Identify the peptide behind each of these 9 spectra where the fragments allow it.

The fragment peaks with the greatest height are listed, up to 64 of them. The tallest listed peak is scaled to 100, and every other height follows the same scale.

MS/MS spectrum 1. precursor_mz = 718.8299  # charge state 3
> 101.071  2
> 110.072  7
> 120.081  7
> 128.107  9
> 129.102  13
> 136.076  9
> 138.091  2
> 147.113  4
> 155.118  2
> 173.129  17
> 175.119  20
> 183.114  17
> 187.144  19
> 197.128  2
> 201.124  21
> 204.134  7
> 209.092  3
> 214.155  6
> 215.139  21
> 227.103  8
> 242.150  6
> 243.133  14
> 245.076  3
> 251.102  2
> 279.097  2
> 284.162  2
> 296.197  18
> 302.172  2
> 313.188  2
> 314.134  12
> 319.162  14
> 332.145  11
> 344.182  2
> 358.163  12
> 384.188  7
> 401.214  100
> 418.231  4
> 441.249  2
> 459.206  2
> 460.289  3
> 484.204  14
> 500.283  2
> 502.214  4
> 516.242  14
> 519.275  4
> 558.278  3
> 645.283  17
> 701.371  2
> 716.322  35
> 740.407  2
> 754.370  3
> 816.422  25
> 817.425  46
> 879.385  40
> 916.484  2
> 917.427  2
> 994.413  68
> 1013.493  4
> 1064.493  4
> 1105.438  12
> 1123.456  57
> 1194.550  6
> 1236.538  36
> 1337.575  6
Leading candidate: none found
Precursor neutral mass: 2153.468 Da

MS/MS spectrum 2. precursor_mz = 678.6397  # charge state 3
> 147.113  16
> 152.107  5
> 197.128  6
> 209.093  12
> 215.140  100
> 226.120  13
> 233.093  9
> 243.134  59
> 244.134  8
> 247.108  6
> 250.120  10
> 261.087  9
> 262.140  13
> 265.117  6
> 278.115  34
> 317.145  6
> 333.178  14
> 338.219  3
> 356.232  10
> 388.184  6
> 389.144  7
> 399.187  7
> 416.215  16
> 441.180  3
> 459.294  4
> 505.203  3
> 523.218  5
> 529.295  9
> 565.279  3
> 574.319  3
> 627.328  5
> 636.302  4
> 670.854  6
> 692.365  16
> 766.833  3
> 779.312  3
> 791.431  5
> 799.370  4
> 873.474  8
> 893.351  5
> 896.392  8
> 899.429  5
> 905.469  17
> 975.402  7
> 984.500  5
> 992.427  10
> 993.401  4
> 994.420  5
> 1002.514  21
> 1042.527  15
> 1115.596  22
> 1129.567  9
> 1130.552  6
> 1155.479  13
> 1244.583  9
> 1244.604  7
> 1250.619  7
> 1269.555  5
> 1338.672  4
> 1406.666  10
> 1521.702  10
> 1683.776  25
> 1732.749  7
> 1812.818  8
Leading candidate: no confident match
Precursor neutral mass: 2032.897 Da

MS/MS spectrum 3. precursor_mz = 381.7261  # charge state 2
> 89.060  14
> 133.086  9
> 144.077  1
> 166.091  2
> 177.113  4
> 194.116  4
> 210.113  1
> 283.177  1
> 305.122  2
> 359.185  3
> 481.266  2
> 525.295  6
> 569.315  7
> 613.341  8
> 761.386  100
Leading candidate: unassigned
Precursor neutral mass: 761.438 Da

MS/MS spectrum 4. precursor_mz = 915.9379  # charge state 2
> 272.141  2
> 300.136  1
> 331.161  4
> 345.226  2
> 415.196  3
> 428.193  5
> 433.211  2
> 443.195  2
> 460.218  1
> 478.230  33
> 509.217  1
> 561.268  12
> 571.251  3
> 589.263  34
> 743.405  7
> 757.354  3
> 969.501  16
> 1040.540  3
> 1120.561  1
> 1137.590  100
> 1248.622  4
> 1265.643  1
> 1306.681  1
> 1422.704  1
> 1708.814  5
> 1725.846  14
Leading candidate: no confident match
Precursor neutral mass: 1829.861 Da

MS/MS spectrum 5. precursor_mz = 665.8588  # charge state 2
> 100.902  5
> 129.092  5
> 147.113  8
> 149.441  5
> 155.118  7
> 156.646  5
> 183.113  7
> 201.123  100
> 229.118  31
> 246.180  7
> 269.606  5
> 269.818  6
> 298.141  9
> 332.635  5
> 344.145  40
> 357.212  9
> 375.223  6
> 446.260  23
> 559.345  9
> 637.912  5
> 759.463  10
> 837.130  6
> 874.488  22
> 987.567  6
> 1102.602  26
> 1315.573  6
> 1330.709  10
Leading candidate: no reliable match
Precursor neutral mass: 1329.703 Da

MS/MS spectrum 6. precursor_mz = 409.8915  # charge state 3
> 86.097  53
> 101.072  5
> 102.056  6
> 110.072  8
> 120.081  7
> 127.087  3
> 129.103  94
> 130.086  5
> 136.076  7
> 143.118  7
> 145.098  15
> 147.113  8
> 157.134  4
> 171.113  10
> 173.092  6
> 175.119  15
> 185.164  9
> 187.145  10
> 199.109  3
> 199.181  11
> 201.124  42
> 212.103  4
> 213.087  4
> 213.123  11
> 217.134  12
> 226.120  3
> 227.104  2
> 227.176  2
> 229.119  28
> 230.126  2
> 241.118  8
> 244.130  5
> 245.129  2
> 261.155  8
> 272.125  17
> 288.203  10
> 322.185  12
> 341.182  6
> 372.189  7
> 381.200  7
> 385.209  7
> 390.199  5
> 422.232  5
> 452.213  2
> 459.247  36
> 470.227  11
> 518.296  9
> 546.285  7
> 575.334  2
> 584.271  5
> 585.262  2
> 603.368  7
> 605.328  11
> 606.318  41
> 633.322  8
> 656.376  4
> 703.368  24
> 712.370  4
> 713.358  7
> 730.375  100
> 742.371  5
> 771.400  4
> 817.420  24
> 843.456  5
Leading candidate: not identified
Precursor neutral mass: 1226.653 Da

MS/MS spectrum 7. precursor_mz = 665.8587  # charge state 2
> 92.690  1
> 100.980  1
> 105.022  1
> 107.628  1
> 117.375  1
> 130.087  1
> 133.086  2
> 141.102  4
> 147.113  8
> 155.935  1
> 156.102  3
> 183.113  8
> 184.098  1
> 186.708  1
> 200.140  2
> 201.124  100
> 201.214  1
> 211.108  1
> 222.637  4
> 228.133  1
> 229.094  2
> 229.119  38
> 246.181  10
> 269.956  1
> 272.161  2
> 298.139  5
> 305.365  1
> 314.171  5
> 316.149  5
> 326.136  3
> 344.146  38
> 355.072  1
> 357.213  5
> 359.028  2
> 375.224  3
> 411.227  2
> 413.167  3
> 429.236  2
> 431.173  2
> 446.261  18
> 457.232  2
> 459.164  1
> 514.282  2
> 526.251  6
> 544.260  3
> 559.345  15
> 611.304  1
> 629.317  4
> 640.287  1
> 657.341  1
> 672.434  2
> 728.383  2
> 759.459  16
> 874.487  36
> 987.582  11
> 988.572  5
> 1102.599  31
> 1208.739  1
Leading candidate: unidentified
Precursor neutral mass: 1329.703 Da

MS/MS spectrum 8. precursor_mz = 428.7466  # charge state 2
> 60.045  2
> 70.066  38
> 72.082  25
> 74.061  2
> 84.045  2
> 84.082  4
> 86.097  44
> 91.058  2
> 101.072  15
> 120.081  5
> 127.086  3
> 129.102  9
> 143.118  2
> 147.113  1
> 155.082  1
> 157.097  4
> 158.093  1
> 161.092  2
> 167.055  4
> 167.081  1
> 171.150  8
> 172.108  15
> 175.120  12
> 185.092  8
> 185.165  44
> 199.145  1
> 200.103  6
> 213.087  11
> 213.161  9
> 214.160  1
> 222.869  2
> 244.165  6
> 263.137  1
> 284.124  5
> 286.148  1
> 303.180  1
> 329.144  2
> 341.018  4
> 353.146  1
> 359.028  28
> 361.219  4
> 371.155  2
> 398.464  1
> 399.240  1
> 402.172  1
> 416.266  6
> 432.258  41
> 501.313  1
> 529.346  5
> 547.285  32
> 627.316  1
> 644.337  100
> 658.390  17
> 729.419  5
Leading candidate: IVPDASVR - 75%
Precursor neutral mass: 855.479 Da
Peaks accounted for:
  60.045 imm S
  70.066 imm P
  72.082 imm V
  86.097 imm L/I
  158.093 y1-NH3
  175.120 y1
  185.092 PD-CO internal
  185.165 a2
  213.087 PD internal
  213.161 b2
  284.124 PDA internal
  361.219 y3
  371.155 PDAS internal
  432.258 y4
  547.285 y5
  627.316 y6-NH3
  644.337 y6

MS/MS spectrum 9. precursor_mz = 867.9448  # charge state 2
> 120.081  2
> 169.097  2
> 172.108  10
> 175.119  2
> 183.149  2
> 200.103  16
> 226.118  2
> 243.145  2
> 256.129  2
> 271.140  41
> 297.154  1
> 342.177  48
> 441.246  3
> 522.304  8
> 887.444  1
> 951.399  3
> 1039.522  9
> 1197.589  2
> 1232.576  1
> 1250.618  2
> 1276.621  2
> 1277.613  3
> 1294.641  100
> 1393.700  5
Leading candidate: unassigned
Precursor neutral mass: 1733.875 Da

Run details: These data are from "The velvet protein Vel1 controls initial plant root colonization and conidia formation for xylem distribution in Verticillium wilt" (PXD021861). The sample comes from Verticillium dahliae JR2. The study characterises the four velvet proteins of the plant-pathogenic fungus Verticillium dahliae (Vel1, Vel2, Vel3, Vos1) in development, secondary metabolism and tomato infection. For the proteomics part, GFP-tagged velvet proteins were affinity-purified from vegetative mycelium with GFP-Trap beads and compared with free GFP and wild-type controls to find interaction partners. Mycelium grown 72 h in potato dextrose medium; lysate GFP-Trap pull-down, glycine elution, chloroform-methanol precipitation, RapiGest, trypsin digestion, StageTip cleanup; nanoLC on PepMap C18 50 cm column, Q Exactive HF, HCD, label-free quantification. Proteins were cut into peptides with trypsin. MS used: Q Exactive HF. Fragment peaks have been charge-reduced to 1+ wherever their charge could be determined.